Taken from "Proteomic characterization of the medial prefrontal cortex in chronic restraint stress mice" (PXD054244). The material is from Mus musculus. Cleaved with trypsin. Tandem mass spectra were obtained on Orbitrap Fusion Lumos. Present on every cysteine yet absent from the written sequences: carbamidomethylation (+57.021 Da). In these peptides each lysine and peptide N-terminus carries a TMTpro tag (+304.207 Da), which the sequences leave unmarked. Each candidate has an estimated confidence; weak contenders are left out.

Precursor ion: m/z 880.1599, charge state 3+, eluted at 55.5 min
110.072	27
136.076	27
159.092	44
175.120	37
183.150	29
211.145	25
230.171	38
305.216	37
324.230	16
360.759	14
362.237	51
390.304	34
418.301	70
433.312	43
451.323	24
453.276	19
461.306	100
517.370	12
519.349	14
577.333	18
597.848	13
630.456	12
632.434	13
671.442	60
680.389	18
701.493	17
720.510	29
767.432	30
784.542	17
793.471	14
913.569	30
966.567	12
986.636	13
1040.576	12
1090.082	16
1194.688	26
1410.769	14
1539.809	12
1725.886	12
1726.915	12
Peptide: GVPLLEWETDVEMDKLR
Assignment confidence: firm, 99%
Alternative assignments: nothing close
Molecular formula: C106[13C]14H194N24[15N]4O35S
Calculated mass: 2637.4333 Da
Mass error: +9.3 ppm
Matched intensity: 57%
Bonds covered: 9 of 16
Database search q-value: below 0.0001
Order not fixed by the main ion series: P3-L4, L5-E6, T9-D10, V11-D14, K15-L16
Assigned peaks:
110.072	27 <?>
136.076	27 <?>
159.092	44 <imm. W>
175.120	37 <y1>
183.150	29 <int. PL-CO>
211.145	25 <int. PL>
230.171	38 <?>
305.216	37 <cleaved tag>
324.230	16 <int. PLL>
360.759	14 <y3^2>
362.237	51 <b1>
390.304	34 <?>
418.301	70 <?>
433.312	43 <a2>
451.323	24 <?>
453.276	19 <int. PLLE>
461.306	100 <b2>
517.370	12 <?>
519.349	14 <?>
577.333	18 <?>
597.848	13 <y7^2>
630.456	12 <?>
632.434	13 <?>
671.442	60 <b4>
680.389	18 <?>
701.493	17 <?>
720.510	29 <y3>
767.432	30 <?>
784.542	17 <?>
793.471	14 <?>
913.569	30 <b6>
966.567	12 <?>
986.636	13 <?>
1040.576	12 <?>
1090.082	16 <?>
1194.688	26 <y7>
1410.769	14 <y9>
1539.809	12 <y10>
1725.886	12 <y11>
1726.915	12 <?>